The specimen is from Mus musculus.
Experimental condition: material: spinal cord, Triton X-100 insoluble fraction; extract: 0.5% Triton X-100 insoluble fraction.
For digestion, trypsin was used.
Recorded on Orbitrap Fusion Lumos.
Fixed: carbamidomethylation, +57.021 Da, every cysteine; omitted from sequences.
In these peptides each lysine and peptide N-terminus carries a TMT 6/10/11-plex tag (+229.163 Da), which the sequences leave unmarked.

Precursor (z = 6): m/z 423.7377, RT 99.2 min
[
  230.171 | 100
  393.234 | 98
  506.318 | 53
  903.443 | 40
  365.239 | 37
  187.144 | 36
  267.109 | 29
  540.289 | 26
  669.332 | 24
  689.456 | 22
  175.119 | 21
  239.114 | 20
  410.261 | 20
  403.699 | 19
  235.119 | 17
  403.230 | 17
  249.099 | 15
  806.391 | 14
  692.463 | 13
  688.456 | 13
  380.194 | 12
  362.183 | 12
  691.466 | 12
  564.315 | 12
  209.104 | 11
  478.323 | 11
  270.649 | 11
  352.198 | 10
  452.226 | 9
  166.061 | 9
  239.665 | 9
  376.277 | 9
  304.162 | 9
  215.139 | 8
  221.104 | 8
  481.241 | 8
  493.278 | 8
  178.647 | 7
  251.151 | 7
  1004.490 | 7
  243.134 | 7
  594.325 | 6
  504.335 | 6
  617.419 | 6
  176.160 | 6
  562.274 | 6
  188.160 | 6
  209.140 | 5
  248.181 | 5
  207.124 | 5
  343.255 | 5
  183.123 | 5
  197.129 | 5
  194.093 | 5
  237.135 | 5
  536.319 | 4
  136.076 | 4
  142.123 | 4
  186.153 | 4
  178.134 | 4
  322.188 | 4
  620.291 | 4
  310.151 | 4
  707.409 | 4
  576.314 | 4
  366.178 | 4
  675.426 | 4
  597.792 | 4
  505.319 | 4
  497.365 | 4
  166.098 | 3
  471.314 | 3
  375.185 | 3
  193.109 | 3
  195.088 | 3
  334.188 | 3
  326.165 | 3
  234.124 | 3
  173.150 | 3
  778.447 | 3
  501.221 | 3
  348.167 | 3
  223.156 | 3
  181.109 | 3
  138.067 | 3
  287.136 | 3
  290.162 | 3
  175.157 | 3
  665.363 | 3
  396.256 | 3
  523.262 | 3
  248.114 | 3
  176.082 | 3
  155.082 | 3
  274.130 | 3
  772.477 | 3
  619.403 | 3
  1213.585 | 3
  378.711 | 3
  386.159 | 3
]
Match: YILTLHELLAHTPHEHVER (confidence 50%) / YIITLHELLAHTPHEHVER (confidence 50%)
The sequence fits with Ile and with Leu.
Neutral mass: 2536.383 Da
Assigned peaks (best match):
mz,ion
136.076,imm. Y
175.119,y1
230.171,tag ion
270.649,y4++
287.136,y2-NH3
304.162,y2
310.151,int AHT
322.188,int LAH
326.165,y5-H2O++
334.188,int TLH-H2O
348.167,int EHV-H2O
352.198,int TLH
362.183,int LHE-H2O
365.239,a1
366.178,int EHV
380.194,int LHE
393.234,b1
403.230,y3
403.699,y6++
452.226,y7++
478.323,a2
481.241,int TLHE
493.278,int LHEL
501.221,int PHEH
506.318,b2
540.289,y4
562.274,y9-H2O++
597.792,y10-H2O++
619.403,b3
669.332,y5
806.391,y6
903.443,y7
1004.490,y8